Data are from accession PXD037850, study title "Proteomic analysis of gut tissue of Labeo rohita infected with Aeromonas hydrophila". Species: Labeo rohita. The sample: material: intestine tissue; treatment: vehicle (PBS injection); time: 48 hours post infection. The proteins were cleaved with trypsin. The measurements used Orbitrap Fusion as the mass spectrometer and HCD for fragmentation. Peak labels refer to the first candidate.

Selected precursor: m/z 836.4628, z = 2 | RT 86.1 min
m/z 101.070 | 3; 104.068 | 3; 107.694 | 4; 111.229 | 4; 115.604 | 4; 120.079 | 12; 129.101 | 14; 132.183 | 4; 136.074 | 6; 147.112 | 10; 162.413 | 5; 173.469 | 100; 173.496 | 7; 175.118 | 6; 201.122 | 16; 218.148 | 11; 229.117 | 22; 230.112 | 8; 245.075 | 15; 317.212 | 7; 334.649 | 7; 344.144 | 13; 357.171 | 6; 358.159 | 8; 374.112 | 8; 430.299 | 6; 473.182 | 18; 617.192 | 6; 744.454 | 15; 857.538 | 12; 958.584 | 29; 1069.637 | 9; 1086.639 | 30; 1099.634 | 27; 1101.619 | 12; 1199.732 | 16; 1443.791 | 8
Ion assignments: {"1086.639": "y10", "958.584": "y9", "229.117": "b2", "473.182": "b4", "1199.732": "y11", "201.122": "a2", "245.075": "int. ED", "744.454": "y7", "129.101": "y1-18", "344.144": "b3", "857.538": "y8", "218.148": "y2", "147.112": "y1", "230.112": "int. QT", "1443.791": "y13", "358.159": "int. DEI", "317.212": "y3", "430.299": "y4", "101.070": "imm(Q)"}
Candidate: VEDEIQTLSQVLVAK - 0.99
Modified residues: none; Formula: C73H126N18O26; Explained intensity: 53%; Residues the ladder does not order: V1-E2, S9-V11